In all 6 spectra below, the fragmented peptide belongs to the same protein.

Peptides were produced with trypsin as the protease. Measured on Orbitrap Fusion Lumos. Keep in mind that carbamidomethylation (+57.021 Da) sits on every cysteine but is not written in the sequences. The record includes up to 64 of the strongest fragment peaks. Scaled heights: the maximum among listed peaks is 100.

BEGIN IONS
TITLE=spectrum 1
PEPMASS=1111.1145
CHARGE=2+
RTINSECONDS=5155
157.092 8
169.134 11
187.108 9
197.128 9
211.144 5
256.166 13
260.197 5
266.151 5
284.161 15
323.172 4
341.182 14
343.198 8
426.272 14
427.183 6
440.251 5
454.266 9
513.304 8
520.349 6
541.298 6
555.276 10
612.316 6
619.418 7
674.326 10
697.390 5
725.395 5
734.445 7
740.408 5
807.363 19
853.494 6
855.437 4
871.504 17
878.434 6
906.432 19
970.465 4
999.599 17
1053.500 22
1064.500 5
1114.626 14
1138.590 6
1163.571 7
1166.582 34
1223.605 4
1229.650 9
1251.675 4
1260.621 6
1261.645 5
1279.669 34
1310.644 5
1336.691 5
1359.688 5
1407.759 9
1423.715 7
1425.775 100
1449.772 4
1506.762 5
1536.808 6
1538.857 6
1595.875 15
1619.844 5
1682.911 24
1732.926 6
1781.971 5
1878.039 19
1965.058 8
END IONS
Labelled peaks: {"260.20": "y2", "520.35": "y4", "619.42": "y5", "734.45": "y6", "871.50": "y7", "999.60": "y8", "1114.63": "y9", "1229.65": "y10", "1425.78": "y12", "1538.86": "y13", "1595.88": "y14", "1682.91": "y15", "1781.97": "y16", "256.17": "b3", "343.20": "b4", "440.25": "b5", "853.49": "y7-H2O", "1407.76": "y12-H2O", "266.15": "internal VSP-H2O", "284.16": "internal VSP", "341.18": "internal PVSG", "427.18": "internal PVDD", "454.27": "internal PVSGL", "555.28": "internal PVDDK"}
Hits:
  GVVSPVSGLPVDDKHDVFLLK (prob. 0.99)

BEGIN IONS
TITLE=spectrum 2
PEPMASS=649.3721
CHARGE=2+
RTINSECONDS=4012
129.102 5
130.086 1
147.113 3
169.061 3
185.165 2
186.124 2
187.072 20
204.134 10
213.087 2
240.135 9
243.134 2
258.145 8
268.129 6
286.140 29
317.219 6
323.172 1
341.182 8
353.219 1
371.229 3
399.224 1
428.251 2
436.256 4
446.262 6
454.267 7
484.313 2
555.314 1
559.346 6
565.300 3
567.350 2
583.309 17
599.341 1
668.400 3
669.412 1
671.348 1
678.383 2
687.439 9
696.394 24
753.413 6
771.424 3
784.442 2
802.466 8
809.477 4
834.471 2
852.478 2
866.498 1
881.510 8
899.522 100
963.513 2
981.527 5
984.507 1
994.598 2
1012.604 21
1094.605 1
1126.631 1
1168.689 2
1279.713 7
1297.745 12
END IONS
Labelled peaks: {"147.11": "y1", "204.13": "y2", "317.22": "y3", "446.26": "y4", "559.35": "y5", "687.44": "y6", "802.47": "y7", "899.52": "y8", "1012.60": "y9", "1168.69": "y11", "187.07": "b2", "286.14": "b3", "399.22": "b4", "852.48": "b8", "981.53": "b9", "1094.61": "b10", "129.10": "y1-H2O", "130.09": "y1-NH3", "186.12": "y2-H2O", "428.25": "y4-H2O", "881.51": "y8-H2O", "994.60": "y9-H2O", "169.06": "b2-H2O", "268.13": "b3-H2O", "834.47": "b8-H2O", "963.51": "b9-H2O", "258.15": "a3", "371.23": "a4", "213.09": "internal PD", "243.13": "internal LE", "341.18": "internal PDK", "454.27": "internal LPDK", "484.31": "internal KLEI", "583.31": "internal PDKLE", "696.39": "internal PDKLEI"}
Hits:
  EGVLPDKLEIGK (prob. 0.99)

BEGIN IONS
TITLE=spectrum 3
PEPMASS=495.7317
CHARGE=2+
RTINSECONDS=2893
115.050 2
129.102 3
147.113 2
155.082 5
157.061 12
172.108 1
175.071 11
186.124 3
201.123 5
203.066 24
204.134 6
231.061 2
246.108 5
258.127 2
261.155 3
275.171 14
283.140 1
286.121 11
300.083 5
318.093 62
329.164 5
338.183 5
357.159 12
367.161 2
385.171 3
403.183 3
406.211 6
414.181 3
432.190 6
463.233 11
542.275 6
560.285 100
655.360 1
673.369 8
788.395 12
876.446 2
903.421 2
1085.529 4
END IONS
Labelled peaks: {"147.11": "y1", "204.13": "y2", "275.17": "y3", "406.21": "y4", "463.23": "y5", "560.29": "y6", "673.37": "y7", "788.40": "y8", "903.42": "y9", "203.07": "b2", "318.09": "b3", "129.10": "y1-H2O", "186.12": "y2-H2O", "300.08": "b3-H2O", "175.07": "a2", "155.08": "internal PG", "231.06": "internal DD", "286.12": "internal PGM", "357.16": "internal PGMA", "414.18": "internal PGMAG"}
Hits:
  SDDLPGMAGK (prob. 0.99)

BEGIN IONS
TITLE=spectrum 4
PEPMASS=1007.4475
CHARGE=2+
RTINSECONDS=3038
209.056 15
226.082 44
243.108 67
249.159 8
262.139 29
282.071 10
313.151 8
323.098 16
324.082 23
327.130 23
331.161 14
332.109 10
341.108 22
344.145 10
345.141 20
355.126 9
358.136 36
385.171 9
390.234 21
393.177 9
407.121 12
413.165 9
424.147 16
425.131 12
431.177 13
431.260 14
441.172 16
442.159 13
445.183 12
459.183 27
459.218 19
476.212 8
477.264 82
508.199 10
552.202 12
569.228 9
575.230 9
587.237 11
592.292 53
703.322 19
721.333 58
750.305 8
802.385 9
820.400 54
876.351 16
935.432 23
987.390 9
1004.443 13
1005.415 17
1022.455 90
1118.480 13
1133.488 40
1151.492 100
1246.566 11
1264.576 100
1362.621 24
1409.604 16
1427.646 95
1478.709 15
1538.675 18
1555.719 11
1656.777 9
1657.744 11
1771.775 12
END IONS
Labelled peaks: {"262.14": "y2", "390.23": "y3", "477.26": "y4", "592.29": "y5", "721.33": "y6", "820.40": "y7", "935.43": "y8", "1022.46": "y9", "1151.49": "y10", "1264.58": "y11", "1427.65": "y12", "1555.72": "y13", "1656.78": "y14", "1771.78": "y15", "243.11": "b2", "358.14": "b3", "459.18": "b4", "587.24": "b5", "750.31": "b6", "703.32": "y6-H2O", "802.39": "y7-H2O", "459.22": "y8-H2O++", "1004.44": "y9-H2O", "1133.49": "y10-H2O", "1246.57": "y11-H2O", "1538.68": "y13-NH3", "226.08": "b2-NH3", "341.11": "b3-NH3", "441.17": "b4-H2O", "442.16": "b4-NH3", "569.23": "b5-H2O", "313.15": "internal DSK-H2O", "327.13": "internal QDT-H2O", "331.16": "internal DSK", "332.11": "internal ESD", "344.15": "internal DVE", "345.14": "internal QDT", "393.18": "internal TQY", "431.18": "internal ESDV", "508.20": "internal DTQY"}
Hits:
  NQDTQYLESDVEDSKDK (prob. 0.99)

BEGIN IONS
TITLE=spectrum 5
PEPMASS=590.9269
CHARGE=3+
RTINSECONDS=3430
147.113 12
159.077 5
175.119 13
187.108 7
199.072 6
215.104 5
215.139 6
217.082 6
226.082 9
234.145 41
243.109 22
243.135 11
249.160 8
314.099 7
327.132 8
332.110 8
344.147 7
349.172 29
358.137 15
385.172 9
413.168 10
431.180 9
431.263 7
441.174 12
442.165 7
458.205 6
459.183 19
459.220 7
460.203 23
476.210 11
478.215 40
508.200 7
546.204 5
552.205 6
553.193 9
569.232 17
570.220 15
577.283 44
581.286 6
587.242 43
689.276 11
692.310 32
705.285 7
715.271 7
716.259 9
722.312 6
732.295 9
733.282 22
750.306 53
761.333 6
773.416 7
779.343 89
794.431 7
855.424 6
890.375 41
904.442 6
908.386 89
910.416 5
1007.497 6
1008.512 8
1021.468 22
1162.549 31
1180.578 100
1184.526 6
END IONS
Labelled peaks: {"147.11": "y1", "234.15": "y2", "349.17": "y3", "478.22": "y4", "577.28": "y5", "692.31": "y6", "779.34": "y7", "908.39": "y8", "1021.47": "y9", "1184.53": "y10", "243.11": "b2", "358.14": "b3", "459.18": "b4", "587.24": "b5", "750.31": "b6", "460.20": "y4-H2O", "761.33": "y7-H2O", "890.38": "y8-H2O", "226.08": "b2-NH3", "441.17": "b4-H2O", "569.23": "b5-H2O", "570.22": "b5-NH3", "732.30": "b6-H2O", "733.28": "b6-NH3", "722.31": "a6", "187.11": "internal DV-CO", "199.07": "internal DT-H2O", "215.10": "internal DV", "215.14": "internal LE-CO", "217.08": "internal DT", "243.14": "internal LE", "314.10": "internal ESD-H2O", "332.11": "internal ESD", "344.15": "internal DVE", "431.18": "internal ESDV"}
Hits:
  NQDTQYLESDVEDSK (prob. 0.99)

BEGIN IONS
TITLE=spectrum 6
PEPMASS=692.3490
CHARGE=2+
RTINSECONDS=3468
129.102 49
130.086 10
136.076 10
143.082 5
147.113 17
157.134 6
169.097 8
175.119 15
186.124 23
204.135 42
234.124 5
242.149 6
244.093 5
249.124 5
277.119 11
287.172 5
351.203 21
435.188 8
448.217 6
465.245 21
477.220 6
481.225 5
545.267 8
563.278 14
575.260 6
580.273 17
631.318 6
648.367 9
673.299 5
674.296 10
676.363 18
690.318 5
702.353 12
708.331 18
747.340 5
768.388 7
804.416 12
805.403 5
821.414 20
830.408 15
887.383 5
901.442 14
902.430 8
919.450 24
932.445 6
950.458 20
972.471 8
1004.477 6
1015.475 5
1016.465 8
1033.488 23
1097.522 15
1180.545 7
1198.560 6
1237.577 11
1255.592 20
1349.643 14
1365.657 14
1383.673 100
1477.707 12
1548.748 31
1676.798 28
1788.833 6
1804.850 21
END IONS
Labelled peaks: {"147.11": "y1", "204.14": "y2", "351.20": "y3", "465.25": "y4", "580.27": "y5", "708.33": "y6", "821.41": "y7", "950.46": "y8", "1097.52": "y9", "1198.56": "y10", "1255.59": "y11", "186.12": "b2", "287.17": "b3", "563.28": "b5", "676.36": "b6", "804.42": "b7", "919.45": "b8", "1033.49": "b9", "1180.55": "b10", "1237.58": "b11", "129.10": "y1-H2O", "130.09": "y1-NH3", "448.22": "y4-NH3", "690.32": "y6-H2O", "932.45": "y8-H2O", "169.10": "b2-NH3", "545.27": "b5-H2O", "901.44": "b8-H2O", "902.43": "b8-NH3", "1015.48": "b9-H2O", "1016.47": "b9-NH3", "648.37": "a6", "242.15": "internal IQ", "244.09": "internal QD", "249.12": "internal TF", "277.12": "internal FE", "435.19": "internal GTFE"}
Hits:
  KGTFEIQDNFGK (prob. 0.99)

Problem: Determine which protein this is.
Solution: Uncharacterized protein (g.18179, A0A1B6FYU9, Cuerna arida).

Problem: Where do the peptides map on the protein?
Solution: EGVLPDKLEIGK (116-127), KGTFEIQDNFGK (158-169), SDDLPGMAGK (430-439), GVVSPVSGLPVDDKHDVFLLK (440-460), NQDTQYLESDVEDSK (491-505), NQDTQYLESDVEDSKDK (491-507).

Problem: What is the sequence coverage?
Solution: 14% of the sequence (72 out of 527 residues).